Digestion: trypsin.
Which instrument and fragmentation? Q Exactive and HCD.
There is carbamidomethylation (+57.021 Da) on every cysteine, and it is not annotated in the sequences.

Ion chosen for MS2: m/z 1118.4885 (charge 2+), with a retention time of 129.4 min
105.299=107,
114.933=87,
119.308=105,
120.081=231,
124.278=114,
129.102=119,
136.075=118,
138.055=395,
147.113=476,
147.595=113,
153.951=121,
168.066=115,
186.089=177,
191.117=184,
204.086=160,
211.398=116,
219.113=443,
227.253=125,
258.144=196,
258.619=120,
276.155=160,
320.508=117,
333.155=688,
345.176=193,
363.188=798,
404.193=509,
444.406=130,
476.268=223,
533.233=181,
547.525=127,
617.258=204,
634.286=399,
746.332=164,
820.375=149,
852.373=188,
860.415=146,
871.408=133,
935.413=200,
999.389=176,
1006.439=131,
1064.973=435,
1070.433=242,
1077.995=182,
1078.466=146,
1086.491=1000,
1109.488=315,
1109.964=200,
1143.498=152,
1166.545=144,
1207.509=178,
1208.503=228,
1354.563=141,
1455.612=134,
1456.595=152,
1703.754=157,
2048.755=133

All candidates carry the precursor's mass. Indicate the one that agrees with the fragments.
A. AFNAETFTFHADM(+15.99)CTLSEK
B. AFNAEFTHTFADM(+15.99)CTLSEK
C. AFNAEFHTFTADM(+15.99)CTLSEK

Choice A, AFNAETFTFHADM(+15.99)CTLSEK. The b and y ion matches total 16 for A, 13 for B and 12 for C.

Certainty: 0.99
What each peak is:
mz,ion
147.113,y1
276.155,y2
363.188,y3
476.268,y4
1070.433,y9
1207.509,y10
1354.563,y11
1455.612,y12
1703.754,y14
852.373,y14++
219.113,b2
333.155,b3
404.193,b4
533.233,b5
634.286,b6
1166.545,b10
129.102,y1-H2O
258.144,y2-H2O
345.176,y3-H2O
935.413,y8-CH4SO
820.375,y14-CH4SO++
617.258,b6-NH3
191.117,a2
1086.491,prec-CH4SO++
1109.488,prec-H2O++
1109.964,prec-NH3++
186.089,int. NA
120.081,Imm-F
1208.503,y10 isotope